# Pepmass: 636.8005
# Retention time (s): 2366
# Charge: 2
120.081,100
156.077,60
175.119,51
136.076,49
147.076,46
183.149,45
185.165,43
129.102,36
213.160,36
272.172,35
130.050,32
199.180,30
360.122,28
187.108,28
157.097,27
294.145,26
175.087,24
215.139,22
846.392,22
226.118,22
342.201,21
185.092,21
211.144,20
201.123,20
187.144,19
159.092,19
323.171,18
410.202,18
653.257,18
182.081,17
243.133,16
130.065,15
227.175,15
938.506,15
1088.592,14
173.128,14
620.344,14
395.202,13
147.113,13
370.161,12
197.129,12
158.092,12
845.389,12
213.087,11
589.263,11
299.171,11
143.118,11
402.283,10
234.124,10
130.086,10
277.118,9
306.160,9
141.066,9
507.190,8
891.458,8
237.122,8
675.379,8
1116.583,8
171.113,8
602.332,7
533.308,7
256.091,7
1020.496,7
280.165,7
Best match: no confident match
Precursor neutral mass: 1271.586 Da

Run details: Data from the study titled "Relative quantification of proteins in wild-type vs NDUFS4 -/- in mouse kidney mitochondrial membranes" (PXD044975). The biological material was derived from Mus musculus. The sample: material: kidney mitochondrial membranes; genotype: wild type; health: healthy; time: age 4-5 weeks. Proteolytic enzyme: trypsin. The measurements used Q Exactive HF as the mass spectrometer and HCD for fragmentation.